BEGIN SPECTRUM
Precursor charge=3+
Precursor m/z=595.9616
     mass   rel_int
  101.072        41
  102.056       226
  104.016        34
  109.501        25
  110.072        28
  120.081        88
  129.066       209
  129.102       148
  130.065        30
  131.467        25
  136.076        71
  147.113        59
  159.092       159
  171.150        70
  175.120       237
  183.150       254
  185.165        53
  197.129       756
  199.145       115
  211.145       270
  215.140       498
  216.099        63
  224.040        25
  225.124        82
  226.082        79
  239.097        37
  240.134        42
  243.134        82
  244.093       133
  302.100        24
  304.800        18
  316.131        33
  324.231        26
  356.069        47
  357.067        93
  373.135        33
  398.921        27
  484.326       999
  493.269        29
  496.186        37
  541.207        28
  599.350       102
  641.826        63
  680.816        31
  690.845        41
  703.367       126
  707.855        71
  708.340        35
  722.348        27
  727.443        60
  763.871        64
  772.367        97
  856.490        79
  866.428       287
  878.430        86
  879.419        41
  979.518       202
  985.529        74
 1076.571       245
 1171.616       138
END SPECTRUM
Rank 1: EIENEWEQ[Deamidated]KDPLVR
P(correct): 99%
Mass error: +2.7 ppm; Intensity explained: 54%; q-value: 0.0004; Stretches of unproven order: E1-I2, N4-E5, P11-V13
Peak annotations: {"a1": 102.056, "W immonium": 159.092, "y1": 175.120, "PL-CO internal": 183.150, "PL internal": 211.145, "a2": 215.140, "EN-CO internal": 216.099, "b2-H2O": 225.124, "EN-H2O internal": 226.082, "b2": 243.134, "EN internal": 244.093, "EW internal": 316.131, "ENE internal": 373.135, "y4": 484.326, "y8 2+": 493.269, "y5": 599.350, "y10-H2O 2+": 641.826, "y11 2+": 707.855, "y6": 727.443, "y12-NH3 2+": 763.871, "y12 2+": 772.367, "y7": 856.490, "y8": 985.529, "y9": 1171.616}

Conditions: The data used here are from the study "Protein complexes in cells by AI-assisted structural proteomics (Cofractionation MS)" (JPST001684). Sample organism: Bacillus subtilis subsp. subtilis str. 168. Conditions of this sample: strain: 168. The peptides come from proteins digested with trypsin. Spectra were acquired on Q Exactive.